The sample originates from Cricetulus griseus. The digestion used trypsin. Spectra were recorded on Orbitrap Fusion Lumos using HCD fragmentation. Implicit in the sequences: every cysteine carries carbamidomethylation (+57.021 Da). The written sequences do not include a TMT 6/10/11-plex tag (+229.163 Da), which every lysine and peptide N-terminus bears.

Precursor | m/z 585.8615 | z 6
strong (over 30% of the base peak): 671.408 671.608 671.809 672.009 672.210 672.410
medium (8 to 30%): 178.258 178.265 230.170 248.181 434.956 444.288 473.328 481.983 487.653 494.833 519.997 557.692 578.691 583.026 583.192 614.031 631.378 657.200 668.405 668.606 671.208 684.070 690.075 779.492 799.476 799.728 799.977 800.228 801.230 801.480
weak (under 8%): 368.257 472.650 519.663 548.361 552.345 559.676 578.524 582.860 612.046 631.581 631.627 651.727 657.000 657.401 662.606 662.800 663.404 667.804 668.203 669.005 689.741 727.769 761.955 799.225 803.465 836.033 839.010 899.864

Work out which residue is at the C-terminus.
Residue: lysine (K).

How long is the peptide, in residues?
Residues: 19.

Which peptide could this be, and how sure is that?
  KTGKPMINLYTDKDTGKPK, 99%

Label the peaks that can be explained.
473.328 -> y2 | 494.833 -> y5^2+ | 552.345 -> y6^2+ | 487.653 -> y7^3+ | 839.010 -> y9^2+ | 559.676 -> y9^3+ | 614.031 -> y10^3+ | 651.727 -> y11^3+ | 689.741 -> y12^3+ | 803.465 -> y15^3+ | 368.257 -> b4^3+ | 444.288 -> b6^3+ | 481.983 -> b7^3+ | 779.492 -> b8^2+ | 519.997 -> b8^3+ | 836.033 -> b9^2+ | 557.692 -> b9^3+ | 612.046 -> b10^3+ | 684.070 -> b12^3+ | 582.860 -> precursor-18^6+ | 583.026 -> precursor-17^6+ | 230.170 -> cleaved tag | 583.192 -> precursor-17^6+ iso1 | 690.075 -> y12^3+ iso1

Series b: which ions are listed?
b4, b6, b7, b8, b9, b10 and b12.

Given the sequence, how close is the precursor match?
Since the calculated m/z is 585.8611, the error works out to +0.6 ppm.